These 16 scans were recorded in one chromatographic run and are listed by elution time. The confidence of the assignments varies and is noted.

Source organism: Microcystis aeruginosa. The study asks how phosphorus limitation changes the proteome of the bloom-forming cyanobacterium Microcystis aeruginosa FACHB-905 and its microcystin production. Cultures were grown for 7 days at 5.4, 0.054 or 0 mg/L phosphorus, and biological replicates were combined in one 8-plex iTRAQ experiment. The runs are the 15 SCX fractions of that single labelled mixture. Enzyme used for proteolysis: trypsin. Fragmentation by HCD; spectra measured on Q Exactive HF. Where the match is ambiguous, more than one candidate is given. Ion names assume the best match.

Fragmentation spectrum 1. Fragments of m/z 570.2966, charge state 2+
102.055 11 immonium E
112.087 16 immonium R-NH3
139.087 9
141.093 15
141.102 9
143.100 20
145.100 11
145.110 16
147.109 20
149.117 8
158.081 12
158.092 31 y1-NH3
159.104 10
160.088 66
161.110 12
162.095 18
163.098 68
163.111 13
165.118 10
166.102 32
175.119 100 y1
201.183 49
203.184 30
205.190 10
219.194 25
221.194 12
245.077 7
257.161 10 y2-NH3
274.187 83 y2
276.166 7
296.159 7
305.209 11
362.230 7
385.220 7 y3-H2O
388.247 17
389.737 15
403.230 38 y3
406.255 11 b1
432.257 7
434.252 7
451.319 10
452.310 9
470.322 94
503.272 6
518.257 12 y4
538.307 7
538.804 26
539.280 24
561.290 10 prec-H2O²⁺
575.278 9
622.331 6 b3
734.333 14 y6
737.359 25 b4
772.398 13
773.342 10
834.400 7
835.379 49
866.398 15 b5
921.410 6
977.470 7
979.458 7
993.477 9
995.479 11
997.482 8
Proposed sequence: (itraq8)-TSEDEVR (very high, 98%)
Molecular formula: C39[13C]7H78N13[15N]O19; Precursor mass error: +1.2 ppm; Explained intensity: 31%

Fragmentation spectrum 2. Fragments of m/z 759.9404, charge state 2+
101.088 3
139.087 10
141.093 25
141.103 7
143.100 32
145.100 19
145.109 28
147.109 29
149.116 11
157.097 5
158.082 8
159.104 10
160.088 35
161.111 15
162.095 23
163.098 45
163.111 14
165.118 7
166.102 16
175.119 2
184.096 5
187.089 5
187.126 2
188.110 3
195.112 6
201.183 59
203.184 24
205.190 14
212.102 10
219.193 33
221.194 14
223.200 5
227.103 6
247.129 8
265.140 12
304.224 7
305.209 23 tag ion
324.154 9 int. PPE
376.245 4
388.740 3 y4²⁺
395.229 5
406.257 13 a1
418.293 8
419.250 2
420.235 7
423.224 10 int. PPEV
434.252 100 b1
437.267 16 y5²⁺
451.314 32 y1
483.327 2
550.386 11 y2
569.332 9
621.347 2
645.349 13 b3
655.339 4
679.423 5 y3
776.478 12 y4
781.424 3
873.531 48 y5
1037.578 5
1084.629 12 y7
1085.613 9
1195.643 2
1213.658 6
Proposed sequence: (itraq8)-EPNPPEVK(itraq8) isolated at M+1 (very high, 99%)
Molecular formula: C54[13C]14H112N16[15N]2O20; Explained intensity: 33%

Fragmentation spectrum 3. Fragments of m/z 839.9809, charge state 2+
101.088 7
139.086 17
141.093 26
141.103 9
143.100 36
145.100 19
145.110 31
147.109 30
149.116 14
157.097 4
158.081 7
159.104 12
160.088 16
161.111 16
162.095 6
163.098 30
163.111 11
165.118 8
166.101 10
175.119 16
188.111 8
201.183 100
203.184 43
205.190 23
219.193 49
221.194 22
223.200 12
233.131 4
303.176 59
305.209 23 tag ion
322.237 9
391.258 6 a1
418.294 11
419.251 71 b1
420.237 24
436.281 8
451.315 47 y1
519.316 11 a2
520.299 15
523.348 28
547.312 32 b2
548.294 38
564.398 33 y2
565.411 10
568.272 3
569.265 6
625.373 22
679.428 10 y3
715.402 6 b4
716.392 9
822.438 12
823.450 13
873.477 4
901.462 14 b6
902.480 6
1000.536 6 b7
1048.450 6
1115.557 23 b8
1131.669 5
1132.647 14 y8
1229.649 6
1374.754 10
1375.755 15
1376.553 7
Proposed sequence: (itraq8)-NQPAGQ(deam)VDIK(itraq8) (low, 60%); else (itraq8)-N(deam)QPAGQVDIK(itraq8) (very low, 20%); else (itraq8)-NQ(deam)PAGQVDIK(itraq8) (very low, 15%)

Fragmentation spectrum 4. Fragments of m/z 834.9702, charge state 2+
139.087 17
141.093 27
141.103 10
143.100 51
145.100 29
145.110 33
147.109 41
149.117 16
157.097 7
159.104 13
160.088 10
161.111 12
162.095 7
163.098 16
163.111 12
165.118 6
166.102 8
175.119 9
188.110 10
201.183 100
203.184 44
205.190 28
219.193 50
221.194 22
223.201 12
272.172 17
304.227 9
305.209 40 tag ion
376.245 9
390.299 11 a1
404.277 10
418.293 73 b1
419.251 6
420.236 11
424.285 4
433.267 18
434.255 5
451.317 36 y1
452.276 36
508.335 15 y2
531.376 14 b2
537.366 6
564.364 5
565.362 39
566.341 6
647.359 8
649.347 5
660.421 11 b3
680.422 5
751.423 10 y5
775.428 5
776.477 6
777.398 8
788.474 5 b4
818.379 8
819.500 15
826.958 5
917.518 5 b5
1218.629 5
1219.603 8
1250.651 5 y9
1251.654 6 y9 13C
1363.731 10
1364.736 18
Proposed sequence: (itraq8)-IIEQEGGEGK(itraq8) isolated at M+1 (very high, 98%)
Molecular formula: C58[13C]14H122N18[15N]2O24; Explained intensity: 21%

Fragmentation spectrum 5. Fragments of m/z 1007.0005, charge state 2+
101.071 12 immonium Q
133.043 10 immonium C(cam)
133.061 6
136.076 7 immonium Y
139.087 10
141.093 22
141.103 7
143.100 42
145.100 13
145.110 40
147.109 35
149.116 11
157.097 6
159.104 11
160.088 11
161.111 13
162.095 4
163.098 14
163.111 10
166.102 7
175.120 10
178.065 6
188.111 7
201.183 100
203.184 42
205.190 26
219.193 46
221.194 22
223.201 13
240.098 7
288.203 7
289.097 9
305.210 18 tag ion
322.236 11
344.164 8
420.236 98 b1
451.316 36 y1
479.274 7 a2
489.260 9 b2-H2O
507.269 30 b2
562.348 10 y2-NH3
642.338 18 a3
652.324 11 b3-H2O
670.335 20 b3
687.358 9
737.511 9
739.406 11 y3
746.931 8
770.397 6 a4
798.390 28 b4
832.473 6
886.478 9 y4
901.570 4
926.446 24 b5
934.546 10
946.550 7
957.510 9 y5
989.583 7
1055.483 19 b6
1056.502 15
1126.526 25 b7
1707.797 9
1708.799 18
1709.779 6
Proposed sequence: (itraq8)-DSYQQEAFC(cam)QK(itraq8) isolated at M+1 (very high, 99%)
Molecular formula: C73[13C]14H134N22[15N]2O28S; Explained intensity: 38%

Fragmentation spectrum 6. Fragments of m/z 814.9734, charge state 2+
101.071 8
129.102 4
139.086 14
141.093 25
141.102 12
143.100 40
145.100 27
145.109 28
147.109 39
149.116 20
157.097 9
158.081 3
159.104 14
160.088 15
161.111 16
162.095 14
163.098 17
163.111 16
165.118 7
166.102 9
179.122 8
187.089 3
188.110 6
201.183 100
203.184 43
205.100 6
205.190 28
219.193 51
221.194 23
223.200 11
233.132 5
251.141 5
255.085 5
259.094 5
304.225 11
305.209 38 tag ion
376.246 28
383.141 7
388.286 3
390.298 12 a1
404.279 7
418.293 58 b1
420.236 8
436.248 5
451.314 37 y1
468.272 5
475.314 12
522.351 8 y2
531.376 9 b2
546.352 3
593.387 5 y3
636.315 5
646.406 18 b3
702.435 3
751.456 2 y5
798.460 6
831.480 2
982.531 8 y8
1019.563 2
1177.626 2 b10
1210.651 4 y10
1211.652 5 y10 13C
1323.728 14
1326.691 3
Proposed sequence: (itraq8)-ILDSGSGTAAK(itraq8) isolated at M+1 (very high, 99%)
Molecular formula: C56[13C]14H122N18[15N]2O23; Explained intensity: 21%

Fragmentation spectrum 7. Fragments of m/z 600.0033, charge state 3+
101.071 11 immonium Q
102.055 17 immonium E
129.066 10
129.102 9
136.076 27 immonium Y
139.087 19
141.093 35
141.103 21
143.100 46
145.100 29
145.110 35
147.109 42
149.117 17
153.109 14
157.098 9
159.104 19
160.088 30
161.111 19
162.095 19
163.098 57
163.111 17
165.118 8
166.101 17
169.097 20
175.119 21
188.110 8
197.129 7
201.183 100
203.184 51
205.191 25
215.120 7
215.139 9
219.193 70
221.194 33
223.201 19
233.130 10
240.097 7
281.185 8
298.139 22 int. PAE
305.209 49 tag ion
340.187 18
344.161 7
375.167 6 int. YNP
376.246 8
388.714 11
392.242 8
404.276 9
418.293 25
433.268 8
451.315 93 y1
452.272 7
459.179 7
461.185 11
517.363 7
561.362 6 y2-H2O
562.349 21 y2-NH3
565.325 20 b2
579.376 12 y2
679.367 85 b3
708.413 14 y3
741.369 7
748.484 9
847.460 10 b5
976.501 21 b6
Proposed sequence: (itraq8)-PYNPAEIEQK(itraq8) isolated at M+1 (very high, 99%)
Molecular formula: C67[13C]14H129N19[15N]2O24; Explained intensity: 29%

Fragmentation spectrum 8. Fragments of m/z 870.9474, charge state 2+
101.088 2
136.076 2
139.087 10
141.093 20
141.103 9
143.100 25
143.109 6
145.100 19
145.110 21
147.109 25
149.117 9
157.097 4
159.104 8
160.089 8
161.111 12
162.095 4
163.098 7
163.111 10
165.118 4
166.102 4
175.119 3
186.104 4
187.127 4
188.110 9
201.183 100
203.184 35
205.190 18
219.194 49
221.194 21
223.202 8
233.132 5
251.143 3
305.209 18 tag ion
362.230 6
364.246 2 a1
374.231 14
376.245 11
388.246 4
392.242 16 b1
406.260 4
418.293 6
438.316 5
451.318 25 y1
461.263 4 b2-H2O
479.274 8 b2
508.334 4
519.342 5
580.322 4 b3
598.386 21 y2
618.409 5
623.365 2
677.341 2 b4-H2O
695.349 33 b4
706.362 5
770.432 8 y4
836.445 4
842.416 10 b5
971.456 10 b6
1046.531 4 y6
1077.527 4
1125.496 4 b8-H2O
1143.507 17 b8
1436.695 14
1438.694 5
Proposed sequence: (itraq8)-SSTDFEGDFK(itraq8) (very high, 99%)
Molecular formula: C63[13C]14H117N17[15N]2O26; Precursor mass error: -1.4 ppm; Explained intensity: 25%

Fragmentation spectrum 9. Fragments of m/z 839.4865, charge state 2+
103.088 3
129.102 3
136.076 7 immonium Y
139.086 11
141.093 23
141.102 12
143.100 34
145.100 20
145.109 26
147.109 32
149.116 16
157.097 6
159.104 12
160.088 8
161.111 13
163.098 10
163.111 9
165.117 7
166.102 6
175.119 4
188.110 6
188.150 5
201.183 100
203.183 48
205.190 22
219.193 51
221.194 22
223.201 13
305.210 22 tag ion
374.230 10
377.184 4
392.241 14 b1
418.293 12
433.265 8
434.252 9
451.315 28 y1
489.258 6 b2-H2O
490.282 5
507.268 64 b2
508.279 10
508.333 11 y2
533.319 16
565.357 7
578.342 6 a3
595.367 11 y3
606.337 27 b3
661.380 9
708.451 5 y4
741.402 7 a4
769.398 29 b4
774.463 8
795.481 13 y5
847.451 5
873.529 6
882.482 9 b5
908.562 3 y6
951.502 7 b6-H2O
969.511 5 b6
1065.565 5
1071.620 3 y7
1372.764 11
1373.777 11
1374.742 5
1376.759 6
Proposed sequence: (itraq8)-SDVYISLSGK(itraq8) isolated at M+1 (very high, 99%)
Molecular formula: C61[13C]14H125N17[15N]2O23; Explained intensity: 29%

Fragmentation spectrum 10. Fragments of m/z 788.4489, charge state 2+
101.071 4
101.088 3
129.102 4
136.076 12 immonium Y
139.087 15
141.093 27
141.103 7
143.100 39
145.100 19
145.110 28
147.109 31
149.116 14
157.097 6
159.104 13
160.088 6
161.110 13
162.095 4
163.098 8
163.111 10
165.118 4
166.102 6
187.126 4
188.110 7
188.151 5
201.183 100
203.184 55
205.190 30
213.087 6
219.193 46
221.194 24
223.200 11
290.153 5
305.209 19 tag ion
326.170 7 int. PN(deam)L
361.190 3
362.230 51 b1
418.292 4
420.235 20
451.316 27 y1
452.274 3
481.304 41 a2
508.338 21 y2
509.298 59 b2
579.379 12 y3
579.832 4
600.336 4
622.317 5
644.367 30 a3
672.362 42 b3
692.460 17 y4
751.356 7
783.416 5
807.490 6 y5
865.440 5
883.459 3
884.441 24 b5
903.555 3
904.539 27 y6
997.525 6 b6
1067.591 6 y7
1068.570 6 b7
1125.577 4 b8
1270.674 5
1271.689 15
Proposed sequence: (itraq8)-GFYPN(deam)LAGK(itraq8) (very high, 99%)
Molecular formula: C60[13C]14H114N16[15N]2O19; Precursor mass error: -5.4 ppm; Explained intensity: 39%

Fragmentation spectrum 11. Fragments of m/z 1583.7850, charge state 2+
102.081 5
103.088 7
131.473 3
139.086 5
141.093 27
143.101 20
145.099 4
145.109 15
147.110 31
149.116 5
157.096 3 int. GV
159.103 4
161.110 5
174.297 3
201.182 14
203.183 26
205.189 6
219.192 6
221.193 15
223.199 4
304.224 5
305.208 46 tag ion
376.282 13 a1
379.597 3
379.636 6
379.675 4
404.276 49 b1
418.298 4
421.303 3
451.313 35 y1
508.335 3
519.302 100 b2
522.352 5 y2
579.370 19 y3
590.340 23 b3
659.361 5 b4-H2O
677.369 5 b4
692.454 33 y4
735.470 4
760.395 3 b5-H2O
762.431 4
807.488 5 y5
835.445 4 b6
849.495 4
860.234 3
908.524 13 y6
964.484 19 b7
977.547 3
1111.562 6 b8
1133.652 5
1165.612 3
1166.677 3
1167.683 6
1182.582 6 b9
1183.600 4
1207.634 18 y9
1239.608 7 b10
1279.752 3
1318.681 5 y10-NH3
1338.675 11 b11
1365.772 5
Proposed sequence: (itraq8)-VDASTGEFAGVFESEQPSDTDLGAK(itraq8) isolated at M+1 (very high, 98%)
Molecular formula: C123[13C]14H213N33[15N]2O50; Explained intensity: 61%

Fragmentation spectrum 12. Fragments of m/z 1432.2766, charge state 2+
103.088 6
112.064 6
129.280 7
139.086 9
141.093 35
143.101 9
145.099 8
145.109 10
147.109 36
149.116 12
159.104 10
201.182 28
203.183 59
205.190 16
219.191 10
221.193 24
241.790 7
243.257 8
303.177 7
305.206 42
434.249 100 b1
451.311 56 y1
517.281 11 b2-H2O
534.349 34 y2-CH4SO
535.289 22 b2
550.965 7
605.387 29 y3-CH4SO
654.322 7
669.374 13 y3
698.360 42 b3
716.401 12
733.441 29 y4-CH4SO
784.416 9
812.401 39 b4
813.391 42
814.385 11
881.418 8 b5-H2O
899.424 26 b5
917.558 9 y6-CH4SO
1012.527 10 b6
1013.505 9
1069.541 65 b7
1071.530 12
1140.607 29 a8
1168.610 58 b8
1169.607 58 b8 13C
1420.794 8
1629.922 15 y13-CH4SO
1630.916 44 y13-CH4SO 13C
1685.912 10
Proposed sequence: (itraq8)-ETYNSLGVPISSTVQAIQAM(ox)K(itraq8) isolated at M+2 (moderate, 80%); else something unlisted (very low, 20%)

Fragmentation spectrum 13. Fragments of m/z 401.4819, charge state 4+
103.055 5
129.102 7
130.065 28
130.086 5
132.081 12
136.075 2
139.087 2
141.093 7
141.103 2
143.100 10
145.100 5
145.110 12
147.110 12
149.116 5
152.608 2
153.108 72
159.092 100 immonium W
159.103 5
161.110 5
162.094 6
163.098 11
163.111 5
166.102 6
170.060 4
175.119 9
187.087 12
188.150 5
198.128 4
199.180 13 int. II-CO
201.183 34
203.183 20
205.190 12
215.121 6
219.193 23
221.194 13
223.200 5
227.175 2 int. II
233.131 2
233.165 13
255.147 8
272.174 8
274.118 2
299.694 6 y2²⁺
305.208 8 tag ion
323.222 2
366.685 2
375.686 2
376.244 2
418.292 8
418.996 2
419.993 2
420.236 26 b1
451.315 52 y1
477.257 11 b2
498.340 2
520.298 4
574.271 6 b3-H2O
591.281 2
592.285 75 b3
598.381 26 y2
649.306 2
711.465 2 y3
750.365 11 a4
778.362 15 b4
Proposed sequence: (itraq8)-DGDWIIFK(itraq8) isolated at M+1 (very high, 99%)
Molecular formula: C62[13C]14H116N16[15N]2O19; Explained intensity: 45%

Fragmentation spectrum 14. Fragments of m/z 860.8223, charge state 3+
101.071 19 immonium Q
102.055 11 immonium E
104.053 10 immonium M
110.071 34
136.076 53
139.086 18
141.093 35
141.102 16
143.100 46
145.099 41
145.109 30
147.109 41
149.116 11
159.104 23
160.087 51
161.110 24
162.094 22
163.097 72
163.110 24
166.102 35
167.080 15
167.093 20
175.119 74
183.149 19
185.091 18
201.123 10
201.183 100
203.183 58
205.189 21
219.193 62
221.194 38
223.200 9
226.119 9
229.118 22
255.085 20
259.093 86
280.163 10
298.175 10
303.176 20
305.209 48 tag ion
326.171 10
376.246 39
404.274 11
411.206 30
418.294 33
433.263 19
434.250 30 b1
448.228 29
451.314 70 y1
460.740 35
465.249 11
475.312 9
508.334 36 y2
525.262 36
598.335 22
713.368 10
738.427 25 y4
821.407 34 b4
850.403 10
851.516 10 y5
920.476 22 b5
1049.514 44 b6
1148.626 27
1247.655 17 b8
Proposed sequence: (itraq8)-EMQQVEVVIAPSLLTEGK(itraq8) isolated at M+1 (very high, 99%)
Molecular formula: C100[13C]14H195N27[15N]2O35S; Explained intensity: 20%

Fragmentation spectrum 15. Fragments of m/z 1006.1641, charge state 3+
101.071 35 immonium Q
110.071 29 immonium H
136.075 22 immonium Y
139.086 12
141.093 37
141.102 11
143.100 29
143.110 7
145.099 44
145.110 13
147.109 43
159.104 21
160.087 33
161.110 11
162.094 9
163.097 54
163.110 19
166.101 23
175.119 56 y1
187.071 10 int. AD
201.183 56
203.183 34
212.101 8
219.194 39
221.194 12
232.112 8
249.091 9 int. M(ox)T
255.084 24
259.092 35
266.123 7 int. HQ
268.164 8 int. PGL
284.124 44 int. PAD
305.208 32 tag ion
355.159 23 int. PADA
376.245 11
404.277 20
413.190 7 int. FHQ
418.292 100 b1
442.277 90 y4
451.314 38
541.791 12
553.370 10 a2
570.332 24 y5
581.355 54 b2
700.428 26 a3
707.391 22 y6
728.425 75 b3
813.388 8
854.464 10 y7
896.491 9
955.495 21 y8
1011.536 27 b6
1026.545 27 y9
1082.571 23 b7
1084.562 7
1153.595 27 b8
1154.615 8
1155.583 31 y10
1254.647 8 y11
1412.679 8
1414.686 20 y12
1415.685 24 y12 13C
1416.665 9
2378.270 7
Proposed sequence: (itraq8)-LYFPADAAQM(ox)TAC(cam)VEATFHQPGLR isolated at M+2 (very high, 98%)
Molecular formula: C127[13C]7H204N35[15N]O39S2; Explained intensity: 56%

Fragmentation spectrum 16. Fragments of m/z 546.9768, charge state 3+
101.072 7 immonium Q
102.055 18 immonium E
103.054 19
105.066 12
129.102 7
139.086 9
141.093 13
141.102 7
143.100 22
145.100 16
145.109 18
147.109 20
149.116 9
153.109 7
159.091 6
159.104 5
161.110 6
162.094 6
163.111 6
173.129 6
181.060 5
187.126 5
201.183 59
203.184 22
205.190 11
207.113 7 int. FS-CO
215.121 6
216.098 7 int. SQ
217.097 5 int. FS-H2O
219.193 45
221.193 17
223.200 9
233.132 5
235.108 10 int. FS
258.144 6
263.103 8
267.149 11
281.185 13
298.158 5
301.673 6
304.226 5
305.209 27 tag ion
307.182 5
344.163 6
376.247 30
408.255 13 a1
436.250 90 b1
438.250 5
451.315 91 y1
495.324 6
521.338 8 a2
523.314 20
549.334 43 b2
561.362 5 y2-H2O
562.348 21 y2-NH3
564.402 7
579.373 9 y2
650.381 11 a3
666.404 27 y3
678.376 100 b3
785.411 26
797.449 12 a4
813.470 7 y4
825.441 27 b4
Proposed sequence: (itraq8)-MIEFFSQK(itraq8) isolated at M+1 (very high, 99%)
Molecular formula: C62[13C]14H120N16[15N]2O19S; Explained intensity: 50%